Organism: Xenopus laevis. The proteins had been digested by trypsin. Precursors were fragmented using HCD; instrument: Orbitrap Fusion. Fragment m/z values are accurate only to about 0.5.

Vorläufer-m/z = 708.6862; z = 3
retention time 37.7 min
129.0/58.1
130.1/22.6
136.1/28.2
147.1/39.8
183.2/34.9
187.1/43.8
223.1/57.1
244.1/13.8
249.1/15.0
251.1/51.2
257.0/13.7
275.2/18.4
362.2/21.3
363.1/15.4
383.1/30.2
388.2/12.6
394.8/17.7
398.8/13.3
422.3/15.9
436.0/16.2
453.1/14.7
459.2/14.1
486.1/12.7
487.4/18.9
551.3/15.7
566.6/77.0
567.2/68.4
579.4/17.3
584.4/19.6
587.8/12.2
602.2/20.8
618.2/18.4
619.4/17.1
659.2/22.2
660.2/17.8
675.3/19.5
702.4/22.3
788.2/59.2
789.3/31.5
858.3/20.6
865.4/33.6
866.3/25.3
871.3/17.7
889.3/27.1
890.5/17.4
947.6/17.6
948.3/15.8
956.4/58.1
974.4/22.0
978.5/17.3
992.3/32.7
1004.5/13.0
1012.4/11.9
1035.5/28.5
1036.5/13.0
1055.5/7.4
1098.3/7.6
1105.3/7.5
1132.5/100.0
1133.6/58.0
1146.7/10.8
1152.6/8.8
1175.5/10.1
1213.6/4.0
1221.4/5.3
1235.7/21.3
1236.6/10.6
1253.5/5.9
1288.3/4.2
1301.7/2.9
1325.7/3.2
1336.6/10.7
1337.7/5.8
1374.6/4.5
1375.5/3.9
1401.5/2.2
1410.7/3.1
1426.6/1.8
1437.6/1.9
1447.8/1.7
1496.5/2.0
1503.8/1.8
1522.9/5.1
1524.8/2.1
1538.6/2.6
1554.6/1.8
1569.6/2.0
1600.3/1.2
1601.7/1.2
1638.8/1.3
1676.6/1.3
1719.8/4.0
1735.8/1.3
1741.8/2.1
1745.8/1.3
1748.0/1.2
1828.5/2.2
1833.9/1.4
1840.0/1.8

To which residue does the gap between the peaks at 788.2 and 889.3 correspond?
The gap equals 101.1 and corresponds to threonine (T), which has a residue mass of 101.0.

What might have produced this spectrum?
1. HITSYGETCPGLDQYAIKK [99%]

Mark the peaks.
129.0: y1-H2O, 136.1: imm(Y), 147.1: y1, 223.1: a2, 251.1: b2, 257.0: y2-H2O, 275.2: y2, 388.2: y3, 394.8: b7²⁺, 459.2: y4, 566.6: y10²⁺, 602.2: b5, 618.2: y11²⁺, 659.2: b6, 788.2: b7, 789.3: b7 iso1, 865.4: y7, 871.3: b8-H2O, 889.3: b8, 978.5: y8, 992.3: b9, 1035.5: y9, 1036.5: y9 iso1, 1132.5: y10, 1133.6: y10 iso1, 1235.7: y11, 1236.6: y11 iso1, 1336.6: y12, 1337.7: y12 iso1, 1374.6: b13, 1375.5: b13 iso1, 1719.8: b16-NH3

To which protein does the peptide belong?
T-complex protein 1 subunit theta (cct8.L, A0A8J0UAE2), residues 422 to 440 (shared; other genes: 1).

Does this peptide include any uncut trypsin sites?
The sequence shows 1: after K18.

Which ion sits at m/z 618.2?
m/z 618.2 is labelled y11²⁺, which refers to the last 11 residues (CPGLDQYAIKK), charge 2+.